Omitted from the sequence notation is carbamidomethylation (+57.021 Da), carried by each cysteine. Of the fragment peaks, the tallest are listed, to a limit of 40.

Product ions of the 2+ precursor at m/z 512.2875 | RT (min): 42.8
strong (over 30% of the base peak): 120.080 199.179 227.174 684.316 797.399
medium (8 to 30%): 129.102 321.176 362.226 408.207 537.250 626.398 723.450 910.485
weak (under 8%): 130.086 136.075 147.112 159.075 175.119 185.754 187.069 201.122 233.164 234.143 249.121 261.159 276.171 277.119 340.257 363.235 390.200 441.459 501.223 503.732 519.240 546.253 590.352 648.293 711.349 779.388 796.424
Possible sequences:
1) LLLFESSSK: 0.99
Formula: C47H78N10O15
Calculated monoisotopic mass: 1022.5648 Da
Bonds covered: 8 of 8
From protein: Histidine kinase/HSP90-like ATPase domain-containing protein (hsp-75, Q2L6Y6)
Location: 430-438
Measured neutral mass: 1022.560 Da
Order taken from the database: none
Matched peaks:
y1 +K	147.11
y2 +S	234.14
y3 +S	321.18
y4 +S	408.21
y5 +E	537.25
y6 +F	684.32
y7 +L	797.40
y8 +L	910.49
b2 +LL	227.17
b3 +L	340.26
y1-H2O	129.10
y1-NH3	130.09
y4-H2O	390.20
y5-H2O	519.24
y7-H2O	779.39
a2	199.18
int. LF-CO	233.16
int. FE-CO	249.12
int. LF	261.16
int. FE	277.12
F immonium	120.08

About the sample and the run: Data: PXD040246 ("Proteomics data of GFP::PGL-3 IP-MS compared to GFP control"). Biological source: Caenorhabditis elegans. Sample details: material: embryos; treatment: heat stress (26 °C); extract: GFP-Trap immunoprecipitation. The proteins underwent trypsin digestion. Spectra were acquired by HCD fragmentation; the instrument was Orbitrap Exploris 480.